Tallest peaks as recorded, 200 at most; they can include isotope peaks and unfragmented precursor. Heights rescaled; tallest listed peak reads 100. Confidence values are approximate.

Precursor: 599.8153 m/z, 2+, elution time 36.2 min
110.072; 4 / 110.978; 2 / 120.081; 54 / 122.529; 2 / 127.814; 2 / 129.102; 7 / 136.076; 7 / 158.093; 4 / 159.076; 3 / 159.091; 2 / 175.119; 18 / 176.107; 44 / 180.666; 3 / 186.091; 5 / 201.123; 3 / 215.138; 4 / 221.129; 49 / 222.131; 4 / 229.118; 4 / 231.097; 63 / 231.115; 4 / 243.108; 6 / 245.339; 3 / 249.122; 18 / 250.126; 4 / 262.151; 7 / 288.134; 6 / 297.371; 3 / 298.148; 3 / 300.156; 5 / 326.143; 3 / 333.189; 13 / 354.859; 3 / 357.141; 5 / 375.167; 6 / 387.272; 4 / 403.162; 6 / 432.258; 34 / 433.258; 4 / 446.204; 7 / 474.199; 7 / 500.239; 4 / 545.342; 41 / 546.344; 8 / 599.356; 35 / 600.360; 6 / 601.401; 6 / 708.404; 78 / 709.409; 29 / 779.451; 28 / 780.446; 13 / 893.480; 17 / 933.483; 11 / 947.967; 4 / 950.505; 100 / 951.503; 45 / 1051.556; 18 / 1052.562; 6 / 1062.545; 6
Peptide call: FTGNAYIVASR (prob. 99%)
Modifications: none; Formula: C54H83N15O16; Monoisotopic mass: 1197.6142 Da; Precursor mass error: +1.5 ppm; Cleavages seen: 10 of 10; Protein match: Beta-1,3-galactosyl-O-glycosyl-glycoprotein beta-1,6-N-acetylglucosaminyltransferase 3 (GCNT3, O95395); Location: 293-303; Organism: Homo sapiens; Observed mass: 1197.616 Da; Order not fixed by the main ion series: none
Peak assignments: 175.119 -> y1 | 262.151 -> y2 | 333.189 -> y3 | 432.258 -> y4 | 545.342 -> y5 | 708.404 -> y6 | 779.451 -> y7 | 893.480 -> y8 | 950.505 -> y9 | 1051.556 -> y10 | 249.122 -> b2 | 158.093 -> y1-NH3 | 933.483 -> y9-NH3 | 231.115 -> b2-H2O | 288.134 -> b3-H2O | 403.162 -> b4-NH3 | 474.199 -> b5-NH3 | 221.129 -> a2 | 159.076 -> int(TG) | 243.108 -> int(GNA) | 120.081 -> imm. F | 136.076 -> imm. Y | 222.131 -> a2 13C | 250.126 -> b2 13C | 433.258 -> y4 13C | 546.344 -> y5 13C | 709.409 -> y6 13C | 951.503 -> y9 13C | 1052.562 -> y10 13C

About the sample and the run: The sample material stems from Homo sapiens. The experiment used HCD for fragmentation.